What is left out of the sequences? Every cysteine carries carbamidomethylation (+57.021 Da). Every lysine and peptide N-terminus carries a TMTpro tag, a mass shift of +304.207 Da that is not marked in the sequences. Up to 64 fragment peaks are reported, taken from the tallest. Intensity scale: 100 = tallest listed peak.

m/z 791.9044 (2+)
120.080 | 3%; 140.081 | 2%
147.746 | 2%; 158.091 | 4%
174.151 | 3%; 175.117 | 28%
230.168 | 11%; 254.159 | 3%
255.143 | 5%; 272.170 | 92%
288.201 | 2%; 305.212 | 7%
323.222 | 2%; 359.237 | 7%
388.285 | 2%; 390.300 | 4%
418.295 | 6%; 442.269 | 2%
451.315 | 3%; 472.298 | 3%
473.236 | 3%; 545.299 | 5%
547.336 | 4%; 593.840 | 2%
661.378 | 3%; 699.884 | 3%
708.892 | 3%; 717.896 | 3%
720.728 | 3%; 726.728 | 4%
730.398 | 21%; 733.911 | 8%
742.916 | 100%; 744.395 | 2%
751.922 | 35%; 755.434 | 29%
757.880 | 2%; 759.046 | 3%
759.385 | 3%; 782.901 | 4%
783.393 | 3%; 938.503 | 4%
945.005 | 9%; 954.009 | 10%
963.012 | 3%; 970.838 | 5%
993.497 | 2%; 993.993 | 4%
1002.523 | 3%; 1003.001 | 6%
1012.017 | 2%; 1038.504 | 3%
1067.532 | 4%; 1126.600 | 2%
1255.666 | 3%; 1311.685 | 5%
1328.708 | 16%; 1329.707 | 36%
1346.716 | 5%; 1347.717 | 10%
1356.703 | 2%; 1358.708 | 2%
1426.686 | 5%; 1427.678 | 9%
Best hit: LENS[Phospho]PLGEALR
Confidence: firm
PTMs: phosphorylation on S4
Formula: C59[13C]7H113N16[15N]2O24P
Precursor error: -9.2 ppm
Matched intensity: 41%
Backbone bonds with an ion: 8 of 10
Precursor neutral mass: 1581.794 Da
Labelled peaks:
175.117: y1 +R
288.201: y2 +L
359.237: y3 +A
545.299: y5 +GE
755.434: y7 +PL
418.295: b1 +L
547.336: b2 +E
661.378: b3 +N
1038.504: b6 +S[Phospho]PL
158.091: y1-NH3
938.503: y9-H3PO4
1067.532: y10-H3PO4
730.398: b4-H3PO4
1126.600: b8-H3PO4
390.300: a1
742.916: precursor-H3PO4^2
782.901: precursor-H2O^2
783.393: precursor-NH3^2
305.212: tag ion

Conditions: The study covers Homo sapiens and Bos taurus. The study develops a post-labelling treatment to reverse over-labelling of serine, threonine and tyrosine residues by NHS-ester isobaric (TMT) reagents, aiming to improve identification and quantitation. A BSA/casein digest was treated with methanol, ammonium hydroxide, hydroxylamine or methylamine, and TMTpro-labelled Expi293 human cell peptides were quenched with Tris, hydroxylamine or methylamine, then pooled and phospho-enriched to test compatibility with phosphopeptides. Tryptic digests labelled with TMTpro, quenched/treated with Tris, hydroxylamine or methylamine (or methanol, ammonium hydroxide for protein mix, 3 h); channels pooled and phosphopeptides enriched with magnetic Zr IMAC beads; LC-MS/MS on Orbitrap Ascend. Recorded for this sample: strain: Expi293; material: cell line tryptic peptides; treatment: pooled quench conditions; extract: phosphopeptide enriched (Zr IMAC); pooled channels: Tris, hydroxylamine, methylamine quench. For digestion, trypsin was used. The spectra come from Orbitrap Ascend, and fragmentation was by HCD.